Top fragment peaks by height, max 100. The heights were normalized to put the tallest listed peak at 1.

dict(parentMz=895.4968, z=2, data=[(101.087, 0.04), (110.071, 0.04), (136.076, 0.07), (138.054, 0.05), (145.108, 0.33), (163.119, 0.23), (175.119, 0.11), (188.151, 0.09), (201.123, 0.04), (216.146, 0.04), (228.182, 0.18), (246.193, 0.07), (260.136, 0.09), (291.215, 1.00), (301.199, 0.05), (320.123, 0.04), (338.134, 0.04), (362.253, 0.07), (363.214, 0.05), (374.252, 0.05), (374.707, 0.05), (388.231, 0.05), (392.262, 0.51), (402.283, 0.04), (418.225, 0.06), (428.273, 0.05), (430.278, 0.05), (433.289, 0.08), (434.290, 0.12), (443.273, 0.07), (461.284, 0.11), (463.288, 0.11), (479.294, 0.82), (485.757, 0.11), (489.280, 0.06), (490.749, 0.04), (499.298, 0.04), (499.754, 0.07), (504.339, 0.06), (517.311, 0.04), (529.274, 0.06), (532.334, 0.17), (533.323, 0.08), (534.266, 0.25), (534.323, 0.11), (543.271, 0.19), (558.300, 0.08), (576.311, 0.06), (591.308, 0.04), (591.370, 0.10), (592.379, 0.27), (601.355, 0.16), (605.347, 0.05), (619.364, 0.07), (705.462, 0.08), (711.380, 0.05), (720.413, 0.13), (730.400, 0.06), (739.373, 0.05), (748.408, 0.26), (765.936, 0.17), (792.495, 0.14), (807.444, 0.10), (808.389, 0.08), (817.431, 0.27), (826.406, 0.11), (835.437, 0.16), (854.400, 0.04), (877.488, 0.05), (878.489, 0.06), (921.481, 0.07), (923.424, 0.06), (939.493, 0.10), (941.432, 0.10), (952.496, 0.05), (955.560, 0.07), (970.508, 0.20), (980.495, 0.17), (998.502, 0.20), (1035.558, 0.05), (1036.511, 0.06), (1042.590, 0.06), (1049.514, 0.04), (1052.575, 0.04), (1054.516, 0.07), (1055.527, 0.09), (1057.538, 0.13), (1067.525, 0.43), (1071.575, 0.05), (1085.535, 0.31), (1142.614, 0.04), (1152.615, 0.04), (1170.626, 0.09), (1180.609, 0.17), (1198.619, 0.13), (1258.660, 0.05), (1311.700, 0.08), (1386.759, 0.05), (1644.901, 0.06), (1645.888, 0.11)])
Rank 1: (+144.10)-DK(+144.10)SESYSLISTK(+144.10)
Match confidence: 99%
Alternative assignments: none
Modified residues: an iTRAQ 4-plex tag on the N-terminus, an iTRAQ 4-plex tag on K2 and an iTRAQ 4-plex tag on K12
Elemental formula: C70[13C]9H132N17[15N]3O26
Matched intensity: 68%
Backbone bonds with an ion: 11 of 11
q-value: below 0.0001
Observed mass: 1788.979 Da
Ions assigned: Imm-Y (136.076), tag ion (145.108), internal SL (201.123), b1 (260.136), y1 (291.215), internal SYS-H2O (320.123), internal SYS (338.134), y2-H2O (374.252), y2 (392.262), y3-H2O (461.284), y3 (479.294), internal K(+144.10)SE (489.280), b6-H2O++ (490.749), b6++ (499.754), a2 (504.339), b2 (532.334), b7-H2O++ (534.266), b7++ (543.271), internal K(+144.10)SES (576.311), a3 (591.370), y4 (592.379), b3-H2O (601.355), b3 (619.364), y5 (705.462), a4 (720.413), b4-H2O (730.400), b4 (748.408), y11++ (765.936), y6 (792.495), a5 (807.444), b5-H2O (817.431), b5 (835.437), y7 (955.560), a6 (970.508), b6-H2O (980.495), b6 (998.502), y8 (1042.590), a7 (1057.538), b7-H2O (1067.525), b7 (1085.535), a8 (1170.626), b8-H2O (1180.609), b8 (1198.619), y10 (1258.660), b9 (1311.700)

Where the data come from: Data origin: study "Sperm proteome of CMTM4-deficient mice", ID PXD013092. Organism: Mus musculus. Conditions of this sample: material: sperm; itraq mix: Cmtm4 knockout and wild type. The proteins underwent trypsin digestion. Which instrument? Q Exactive.